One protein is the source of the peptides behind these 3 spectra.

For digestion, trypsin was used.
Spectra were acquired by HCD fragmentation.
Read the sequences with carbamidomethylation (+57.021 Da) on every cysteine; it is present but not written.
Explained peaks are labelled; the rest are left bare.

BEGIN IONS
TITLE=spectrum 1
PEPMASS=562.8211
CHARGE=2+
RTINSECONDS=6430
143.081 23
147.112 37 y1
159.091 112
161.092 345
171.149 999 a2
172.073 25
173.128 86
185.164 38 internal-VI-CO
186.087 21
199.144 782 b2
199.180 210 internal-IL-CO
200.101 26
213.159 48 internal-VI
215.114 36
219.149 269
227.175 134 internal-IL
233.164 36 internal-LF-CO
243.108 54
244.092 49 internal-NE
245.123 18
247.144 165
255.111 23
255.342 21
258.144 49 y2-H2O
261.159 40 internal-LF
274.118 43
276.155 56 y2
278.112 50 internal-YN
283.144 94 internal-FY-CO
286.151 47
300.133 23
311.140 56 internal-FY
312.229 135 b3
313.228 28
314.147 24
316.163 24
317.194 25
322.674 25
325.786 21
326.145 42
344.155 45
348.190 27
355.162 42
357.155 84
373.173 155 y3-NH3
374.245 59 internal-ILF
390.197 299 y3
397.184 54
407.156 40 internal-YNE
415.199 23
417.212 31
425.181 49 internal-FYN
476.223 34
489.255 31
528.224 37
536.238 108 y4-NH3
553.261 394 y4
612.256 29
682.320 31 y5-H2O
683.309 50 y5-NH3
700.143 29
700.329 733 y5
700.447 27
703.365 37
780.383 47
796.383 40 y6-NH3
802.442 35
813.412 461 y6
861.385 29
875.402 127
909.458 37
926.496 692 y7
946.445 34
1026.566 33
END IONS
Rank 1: VVILFYNEK, near certain

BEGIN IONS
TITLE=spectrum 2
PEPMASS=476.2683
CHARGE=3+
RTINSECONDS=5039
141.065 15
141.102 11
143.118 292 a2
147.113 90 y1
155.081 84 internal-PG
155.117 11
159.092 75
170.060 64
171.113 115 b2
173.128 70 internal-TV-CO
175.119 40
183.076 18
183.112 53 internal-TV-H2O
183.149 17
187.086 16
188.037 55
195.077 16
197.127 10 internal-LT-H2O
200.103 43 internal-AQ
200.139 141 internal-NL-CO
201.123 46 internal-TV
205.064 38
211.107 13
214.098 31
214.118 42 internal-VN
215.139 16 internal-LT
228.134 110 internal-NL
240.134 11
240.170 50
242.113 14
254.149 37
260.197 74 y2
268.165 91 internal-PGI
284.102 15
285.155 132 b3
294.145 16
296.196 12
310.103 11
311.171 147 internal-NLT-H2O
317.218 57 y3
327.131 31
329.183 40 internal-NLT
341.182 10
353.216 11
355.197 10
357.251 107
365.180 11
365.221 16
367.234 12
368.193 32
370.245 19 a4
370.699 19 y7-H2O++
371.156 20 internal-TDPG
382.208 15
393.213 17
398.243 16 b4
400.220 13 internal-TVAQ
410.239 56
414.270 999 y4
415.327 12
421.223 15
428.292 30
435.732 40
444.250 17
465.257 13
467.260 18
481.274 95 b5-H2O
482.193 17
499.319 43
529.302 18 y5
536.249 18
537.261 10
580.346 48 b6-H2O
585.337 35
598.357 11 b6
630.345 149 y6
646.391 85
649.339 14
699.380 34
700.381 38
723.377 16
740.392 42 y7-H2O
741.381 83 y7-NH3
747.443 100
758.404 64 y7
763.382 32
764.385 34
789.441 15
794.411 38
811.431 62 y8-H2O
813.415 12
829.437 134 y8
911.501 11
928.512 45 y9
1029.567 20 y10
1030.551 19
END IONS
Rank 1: AVNLTVAQTDPGIK, near certain

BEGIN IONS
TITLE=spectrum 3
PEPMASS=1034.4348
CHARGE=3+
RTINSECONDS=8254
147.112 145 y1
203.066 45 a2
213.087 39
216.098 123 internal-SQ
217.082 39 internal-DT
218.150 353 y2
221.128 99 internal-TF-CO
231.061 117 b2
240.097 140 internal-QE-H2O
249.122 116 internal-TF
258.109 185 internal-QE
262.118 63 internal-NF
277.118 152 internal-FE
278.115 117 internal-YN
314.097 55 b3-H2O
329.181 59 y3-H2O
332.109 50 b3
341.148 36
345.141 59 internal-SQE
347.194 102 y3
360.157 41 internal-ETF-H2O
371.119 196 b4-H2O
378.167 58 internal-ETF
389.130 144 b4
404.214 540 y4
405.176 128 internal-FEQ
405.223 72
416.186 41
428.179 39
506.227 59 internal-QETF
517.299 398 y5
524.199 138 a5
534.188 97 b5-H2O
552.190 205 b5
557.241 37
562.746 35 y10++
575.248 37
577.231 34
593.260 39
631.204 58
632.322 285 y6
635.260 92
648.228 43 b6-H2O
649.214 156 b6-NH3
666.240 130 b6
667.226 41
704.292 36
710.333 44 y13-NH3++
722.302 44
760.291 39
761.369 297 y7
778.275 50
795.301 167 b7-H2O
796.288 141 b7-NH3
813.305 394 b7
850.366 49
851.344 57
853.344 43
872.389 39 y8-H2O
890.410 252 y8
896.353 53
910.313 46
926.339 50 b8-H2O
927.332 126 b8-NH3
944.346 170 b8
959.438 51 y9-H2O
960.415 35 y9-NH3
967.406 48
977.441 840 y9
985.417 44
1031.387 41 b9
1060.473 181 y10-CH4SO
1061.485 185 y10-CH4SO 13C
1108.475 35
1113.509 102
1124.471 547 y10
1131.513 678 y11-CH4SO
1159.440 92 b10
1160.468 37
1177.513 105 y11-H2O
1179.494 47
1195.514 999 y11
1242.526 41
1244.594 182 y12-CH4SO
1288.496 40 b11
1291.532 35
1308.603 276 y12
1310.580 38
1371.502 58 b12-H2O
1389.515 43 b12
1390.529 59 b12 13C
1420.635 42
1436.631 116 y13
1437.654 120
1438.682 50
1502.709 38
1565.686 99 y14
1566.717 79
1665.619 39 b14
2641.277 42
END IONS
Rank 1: DDTGYNFMSQETFEQIAM[Oxidation]SEEDLGEAK, near certain

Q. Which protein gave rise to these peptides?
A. Elongation factor P (efp, Q6MKB4, Bdellovibrio bacteriovorus).

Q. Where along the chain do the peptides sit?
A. DDTGYNFMSQETFEQIAMSEEDLGEAK (76-102), VVILFYNEK (111-119), AVNLTVAQTDPGIK (128-141).

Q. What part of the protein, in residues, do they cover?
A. They cover 50 of 188 residues (27%).